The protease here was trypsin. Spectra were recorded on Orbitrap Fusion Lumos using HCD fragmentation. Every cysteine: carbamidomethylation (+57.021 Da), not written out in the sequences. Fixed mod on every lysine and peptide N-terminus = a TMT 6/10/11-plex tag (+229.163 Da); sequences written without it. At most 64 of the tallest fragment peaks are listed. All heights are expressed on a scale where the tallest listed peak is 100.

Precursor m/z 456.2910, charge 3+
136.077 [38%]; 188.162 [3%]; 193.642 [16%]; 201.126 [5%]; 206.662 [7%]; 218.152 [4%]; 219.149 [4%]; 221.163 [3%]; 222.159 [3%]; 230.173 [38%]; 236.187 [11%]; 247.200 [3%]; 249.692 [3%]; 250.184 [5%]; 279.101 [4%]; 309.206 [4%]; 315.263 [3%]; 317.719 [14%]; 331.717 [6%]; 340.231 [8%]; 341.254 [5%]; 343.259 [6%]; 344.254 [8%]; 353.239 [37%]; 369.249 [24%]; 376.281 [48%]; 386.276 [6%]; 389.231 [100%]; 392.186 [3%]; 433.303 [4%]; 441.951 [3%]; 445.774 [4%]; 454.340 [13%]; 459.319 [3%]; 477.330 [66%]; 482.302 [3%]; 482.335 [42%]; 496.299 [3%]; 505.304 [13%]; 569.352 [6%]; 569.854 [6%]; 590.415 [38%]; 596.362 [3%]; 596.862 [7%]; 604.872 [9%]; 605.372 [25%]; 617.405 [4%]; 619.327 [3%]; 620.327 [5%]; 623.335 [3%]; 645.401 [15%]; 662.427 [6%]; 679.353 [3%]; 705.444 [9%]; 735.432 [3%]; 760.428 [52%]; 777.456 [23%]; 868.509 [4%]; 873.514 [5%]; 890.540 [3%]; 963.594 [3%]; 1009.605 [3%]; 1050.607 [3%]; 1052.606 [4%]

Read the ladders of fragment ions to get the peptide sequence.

Precursor m/z 456.2910, charge 3+, neutral mass 1365.851 Da.

y series, reading in from the C-terminus, initial value water plus a proton (19.018):
y1 376.281: +357.263 = K(+229.16)
y2 477.330: +101.049 = T
y3 590.415: +113.085 = L/I
y4 705.444: +115.029 = D
y5 868.509: +163.065 = Y
From the last y ion to the whole peptide (MH+): 498.35 = possibly L/I + R, after taking off the terminal +229.16 (order not shown)

b ions in order from the N-terminus, measured from a proton (1.007):
b1 386.276: +385.269 = R with the terminal +229.16
b3 662.427: +276.151 = possibly L/I + Y (order not shown)
b4 777.456: +115.029 = D
b5 890.540: +113.084 = L/I
MH+ - H2O - last b ion: 458.31 = possibly K(+229.16) + T (order not shown)

Between the cleavages of b 386.276 and y 868.509, by the precursor mass: 113.08 = L/I

Sequence matched: RLYDLTK (theoretical mass 1365.839 Da). Telling L from I takes more than these masses.

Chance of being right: 0.99
Peak labels: 376.281 [y1 +K]; 477.330 [y2 +T]; 590.415 [y3 +L]; 705.444 [y4 +D]; 868.509 [y5 +Y]; 386.276 [b1 +R]; 193.642 [b1²⁺]; 250.184 [b2²⁺ +L]; 662.427 [b3 +Y]; 331.717 [b3²⁺]; 777.456 [b4 +D]; 389.231 [b4²⁺]; 890.540 [b5 +L]; 445.774 [b5²⁺]; 496.299 [b6²⁺ +T]; 459.319 [y2-H2O]; 482.335 [b2-NH3]; 645.401 [b3-NH3]; 760.428 [b4-NH3]; 873.514 [b5-NH3]; 279.101 [internal YD]; 392.186 [internal LYD]; 136.077 [immonium Y]; 230.173 [whole tag]